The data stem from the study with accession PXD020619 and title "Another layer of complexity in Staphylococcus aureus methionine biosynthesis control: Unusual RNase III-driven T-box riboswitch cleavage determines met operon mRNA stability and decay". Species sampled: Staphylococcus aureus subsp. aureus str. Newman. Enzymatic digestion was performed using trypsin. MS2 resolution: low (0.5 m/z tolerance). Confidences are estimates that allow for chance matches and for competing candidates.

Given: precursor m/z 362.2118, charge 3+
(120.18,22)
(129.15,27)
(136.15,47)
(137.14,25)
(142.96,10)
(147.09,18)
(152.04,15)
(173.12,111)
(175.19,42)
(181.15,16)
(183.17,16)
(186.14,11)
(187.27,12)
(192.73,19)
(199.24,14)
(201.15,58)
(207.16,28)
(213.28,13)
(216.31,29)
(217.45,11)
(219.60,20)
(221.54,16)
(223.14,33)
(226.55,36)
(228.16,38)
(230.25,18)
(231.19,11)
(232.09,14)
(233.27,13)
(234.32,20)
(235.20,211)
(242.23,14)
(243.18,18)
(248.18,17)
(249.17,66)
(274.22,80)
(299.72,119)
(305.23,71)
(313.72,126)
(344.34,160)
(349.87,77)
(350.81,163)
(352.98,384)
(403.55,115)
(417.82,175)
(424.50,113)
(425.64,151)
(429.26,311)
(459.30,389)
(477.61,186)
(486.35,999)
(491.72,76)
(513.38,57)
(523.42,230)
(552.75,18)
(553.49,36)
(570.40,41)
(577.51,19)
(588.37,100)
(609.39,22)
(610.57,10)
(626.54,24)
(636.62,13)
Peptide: LNRIEGQVR, probability 99%
Modified residues: none
Elemental formula: C45H81N17O14
Calculated mass: 1083.6149 Da
Error: -1.2 ppm
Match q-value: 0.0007
Protein match: Cytosolic protein (NWMN_1991, A0A0H3K9R5)
Protein positions: 36-44
Taxon: Staphylococcus aureus
Stretches of unproven order: R3-I4, G6-Q7
Fragment assignments: 175.19 (y1); 228.16 (b2); 249.17 (b4^2); 274.22 (y2); 313.72 (b5^2); 429.26 (y7^2); 459.30 (y4); 486.35 (y8^2); 588.37 (y5); 609.39 (b5-NH3); 610.57 (b5-NH3 13C); 626.54 (b5)